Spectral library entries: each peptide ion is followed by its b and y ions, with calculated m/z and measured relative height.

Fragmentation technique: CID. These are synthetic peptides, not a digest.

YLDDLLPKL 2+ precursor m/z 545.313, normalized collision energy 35
260.197,55 [y2];277.155,242 [b2];292.213,1 [y5++];357.250,732 [y3];392.182,77 [b3];
407.239,3 [y7++];463.781,9 [y8++];470.334,219 [y4];479.766,89 [b8++];507.209,96 [b4];
583.418,73 [y5];620.293,149 [b5];698.445,84 [y6];733.377,506 [b6];813.472,999 [y7];
830.429,39 [b7];926.556,65 [y8];958.524,53 [b8]

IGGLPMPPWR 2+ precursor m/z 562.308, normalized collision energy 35
171.113,19 [b2];175.119,15 [y1];228.134,178 [b3];341.218,221 [b4];343.676,8 [y5++];
361.198,15 [y2];392.202,129 [y6++];438.271,16 [b5];448.744,47 [y7++];458.251,15 [y3];
477.255,37 [y8++];505.766,10 [y9++];555.304,159 [y4];569.312,26 [b6];666.364,8 [b7];
686.344,36 [y5];763.417,8 [b8];783.397,999 [y6];896.481,131 [y7];949.496,15 [b9];
953.503,14 [y8];1010.524,16 [y9]

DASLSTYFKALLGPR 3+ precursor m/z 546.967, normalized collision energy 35
165.100,1 [y3++];175.119,17 [y1];187.071,83 [b2];272.172,28 [y2];274.103,57 [b3];
278.184,11 [y5++];313.703,7 [y6++];329.193,379 [y3];377.750,26 [y7++];387.187,41 [b4];
442.277,325 [y4];451.285,41 [y8++];474.219,29 [b5];507.251,31 [b9++];532.816,55 [y9++];
542.769,1 [b10++];555.361,44 [y5];575.267,12 [b6];583.340,77 [y10++];599.311,245 [b11++];
626.856,543 [y11++];655.853,208 [b12++];683.398,231 [y12++];684.364,423 [b13++];726.914,999 [y13++];
738.330,10 [b7];754.493,7 [y7];762.433,7 [y14++];885.399,15 [b8];901.562,2 [y8];
1013.494,6 [b9];1064.625,1 [y9];1084.531,56 [b10];1165.673,5 [y10];1197.615,30 [b11];
1252.705,1 [y11];1367.721,1 [b13]

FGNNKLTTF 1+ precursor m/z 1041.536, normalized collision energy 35
319.140,20 [b3];433.183,76 [b4];481.266,8 [y4];561.278,267 [b5];609.361,102 [y5];
674.362,814 [b6];723.404,89 [y6];775.410,631 [b7];837.446,72 [y7];876.457,999 [b8];
894.468,23 [y8]

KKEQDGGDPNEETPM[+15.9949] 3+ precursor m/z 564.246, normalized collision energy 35
166.053,60 [y1];257.197,3 [b2];263.106,36 [y2];315.166,5 [b5++];343.677,2 [b6++];
364.154,9 [y3];372.188,6 [b7++];386.240,4 [b3];429.701,73 [b8++];478.228,10 [b9++];
493.196,23 [y4];514.298,22 [b4];622.239,5 [y5];629.325,12 [b5];664.292,54 [b12++];
686.347,12 [b6];714.815,177 [b13++];736.282,7 [y6];743.368,3 [b7];763.342,999 [b14++];
781.817,22 [y14++];833.335,13 [y7];858.395,22 [b8];948.362,23 [y8];955.448,2 [b9];
1069.491,1 [b10];1198.533,1 [b11];1327.576,3 [b12]

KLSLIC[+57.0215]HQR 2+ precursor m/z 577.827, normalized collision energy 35
175.119,53 [y1];242.186,77 [b2];278.197,6 [b5++];300.637,17 [y4++];303.178,153 [y2];
329.218,49 [b3];357.179,37 [y5++];358.212,11 [b6++];440.236,208 [y3];442.302,104 [b4];
457.237,519 [y7++];513.779,886 [y8++];555.386,374 [b5];600.267,737 [y4];713.351,498 [y5];
715.417,67 [b6];826.435,234 [y6];852.476,148 [b7];913.467,999 [y7];980.535,96 [b8];
1026.551,275 [y8]

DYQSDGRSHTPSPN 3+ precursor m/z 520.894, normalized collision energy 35
230.114,135 [y2];279.098,215 [b2];317.146,8 [y3];326.656,10 [y6++];370.172,20 [y7++];
407.156,93 [b3];411.672,28 [b7++];414.198,57 [y4];455.188,91 [b8++];476.733,910 [y9++];
494.188,232 [b4];515.246,12 [y5];523.718,16 [b9++];534.247,117 [y10++];574.242,98 [b10++];
577.763,613 [y11++];609.215,72 [b5];622.768,529 [b11++];641.792,999 [y12++];652.305,54 [y6];
666.237,551 [b6];666.284,551 [b12++];714.811,523 [b13++];723.324,58 [y13++];739.337,20 [y7];
822.338,8 [b7];895.438,4 [y8];909.370,9 [b8];952.460,2 [y9];1046.429,2 [b9];
1067.486,1 [y10];1147.476,1 [b10]

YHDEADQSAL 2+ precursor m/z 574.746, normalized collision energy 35
203.139,53 [y2];290.171,59 [y3];301.130,12 [b2];366.135,2 [b6++];416.156,16 [b3];
418.230,61 [y4];430.164,22 [b7++];473.680,107 [b8++];493.215,7 [y9++];509.199,999 [b9++];
533.257,63 [y5];545.199,32 [b4];604.294,17 [y6];616.236,103 [b5];731.263,102 [b6];
733.336,5 [y7];848.363,8 [y8];859.322,200 [b7];946.354,155 [b8];985.422,1 [y9];
1017.391,233 [b9]

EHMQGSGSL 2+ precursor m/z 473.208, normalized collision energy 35
219.134,256 [y2];267.109,108 [b2];276.155,228 [y3];292.118,5 [b5++];335.634,17 [b6++];
363.187,97 [y4];364.145,32 [b7++];407.661,410 [b8++];420.209,614 [y5];526.208,530 [b4];
548.267,132 [y6];583.229,149 [b5];670.261,423 [b6];679.308,123 [y7];727.283,313 [b7];
814.315,999 [b8];816.367,91 [y8]